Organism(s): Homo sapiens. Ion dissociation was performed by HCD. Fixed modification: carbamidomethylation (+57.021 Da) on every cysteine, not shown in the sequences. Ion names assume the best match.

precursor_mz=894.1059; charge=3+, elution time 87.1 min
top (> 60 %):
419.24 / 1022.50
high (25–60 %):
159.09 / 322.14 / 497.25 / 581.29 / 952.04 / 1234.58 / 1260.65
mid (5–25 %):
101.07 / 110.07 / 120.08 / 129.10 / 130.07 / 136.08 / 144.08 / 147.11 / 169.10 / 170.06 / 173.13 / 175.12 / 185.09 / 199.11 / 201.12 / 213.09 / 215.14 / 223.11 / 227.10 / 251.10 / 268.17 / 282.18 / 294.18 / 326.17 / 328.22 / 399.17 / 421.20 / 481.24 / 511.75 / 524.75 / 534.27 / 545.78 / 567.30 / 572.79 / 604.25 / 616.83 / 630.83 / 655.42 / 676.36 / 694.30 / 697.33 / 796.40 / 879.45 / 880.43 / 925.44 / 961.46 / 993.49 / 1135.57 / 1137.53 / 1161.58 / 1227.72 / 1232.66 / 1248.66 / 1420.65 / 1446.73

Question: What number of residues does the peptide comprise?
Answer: 23 amino acid residues.

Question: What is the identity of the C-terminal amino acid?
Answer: That is arginine (R).

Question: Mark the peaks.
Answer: [(110.07, "imm H"), (120.08, "imm F"), (136.08, "imm Y"), (159.09, "imm W"), (169.10, "int PA"), (173.13, "a2"), (175.12, "y1"), (185.09, "int PD-CO"), (199.11, "int PE-CO"), (201.12, "b2"), (213.09, "int PD"), (227.10, "int PE"), (268.17, "int PAV"), (282.18, "b3-H2O"), (326.17, "int PEV"), (399.17, "int WPD"), (419.24, "y3"), (497.25, "b9++"), (511.75, "y8++"), (534.27, "y4"), (545.78, "b10++"), (581.29, "b11++"), (630.83, "b12++"), (697.33, "y5"), (796.40, "y6"), (879.45, "b8"), (925.44, "y7"), (993.49, "b9"), (1022.50, "y8"), (1137.53, "y9"), (1161.58, "b11"), (1232.66, "a12"), (1234.58, "y10"), (1260.65, "b12"), (1420.65, "y11"), (1446.73, "b13")]

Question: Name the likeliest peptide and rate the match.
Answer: ISVFGTHHNPAVWPDPEVYDPFR, almost certain, 99%

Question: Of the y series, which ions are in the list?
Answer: y1, y3, y4, y5, y6, y7, y8, y9, y10 and y11.

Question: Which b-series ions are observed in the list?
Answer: b2, b8, b9, b10, b11, b12 and b13.